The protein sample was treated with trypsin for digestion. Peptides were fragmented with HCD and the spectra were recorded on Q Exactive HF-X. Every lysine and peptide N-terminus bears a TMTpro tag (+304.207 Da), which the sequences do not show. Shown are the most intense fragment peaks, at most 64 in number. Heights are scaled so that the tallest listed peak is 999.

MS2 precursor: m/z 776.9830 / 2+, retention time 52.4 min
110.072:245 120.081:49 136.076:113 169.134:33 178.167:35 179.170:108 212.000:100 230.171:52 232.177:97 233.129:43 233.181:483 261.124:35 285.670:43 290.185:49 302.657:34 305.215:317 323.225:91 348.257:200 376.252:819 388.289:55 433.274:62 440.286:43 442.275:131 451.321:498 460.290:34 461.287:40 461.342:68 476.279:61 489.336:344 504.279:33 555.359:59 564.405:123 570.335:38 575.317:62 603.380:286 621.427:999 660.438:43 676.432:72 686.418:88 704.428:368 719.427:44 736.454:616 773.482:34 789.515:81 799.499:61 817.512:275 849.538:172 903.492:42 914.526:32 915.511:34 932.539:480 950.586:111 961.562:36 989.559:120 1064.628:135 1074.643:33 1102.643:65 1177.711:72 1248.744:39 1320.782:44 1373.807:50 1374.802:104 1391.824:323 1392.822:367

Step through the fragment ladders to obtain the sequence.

Given a precursor m/z of 776.9830 and a charge of 2+, the neutral mass equals 1551.951 Da.

y ladder, read from the C-terminal end, beginning with water plus a proton (19.018):
y1 451.321: +432.303 = K(+304.21)
y2 564.405: +113.084 = L/I
y3 621.427: +57.022 = G
y4 736.454: +115.027 = maybe D
y5 849.538: +113.084 = L/I
y6 950.586: +101.048 = T
y7 1064.628: +114.042 = N
y8 1177.711: +113.083 = L/I
From the end of the y ladder to the whole peptide (MH+): 375.25 = A with the terminal +304.21

b fragments, read from the N-terminus, starting with one proton (1.007):
b1 376.252: +375.245 = A with the terminal +304.21
b2 489.336: +113.084 = L/I
b3 603.380: +114.044 = N
b4 704.428: +101.048 = T
b5 817.512: +113.084 = L/I
b6 932.539: +115.027 = maybe D
b7 989.559: +57.020 = G
b8 1102.643: +113.084 = L/I
Between the last b ion and the whole peptide (MH+ - H2O): 432.31 = K(+304.21)

Result: ALNTL<gap 115.027>GLK, incomplete where a mass is shown. L is written for L/I.

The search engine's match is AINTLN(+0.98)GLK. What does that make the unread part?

N(+0.98) weighs 115.027, for the gap of 115.027.
Peptide mass: 1551.948 Da (calculated).

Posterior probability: 99%
Matched peaks:
whole tag 305.215
a(1) 348.257
b(1) 376.252
y(1) 451.321
a(2) 461.342
b(2) 489.336
y(2) 564.405
b(3) 603.380
y(3) 621.427
a(4) 676.432
b(4)-18 686.418
b(4) 704.428
y(4)-17 719.427
y(4) 736.454
a(5) 789.515
b(5)-18 799.499
b(5) 817.512
y(5) 849.538
b(6)-18 914.526
b(6)-17 915.511
b(6) 932.539
y(6) 950.586
a(7) 961.562
b(7) 989.559
y(7) 1064.628
a(8) 1074.643
b(8) 1102.643
y(8) 1177.711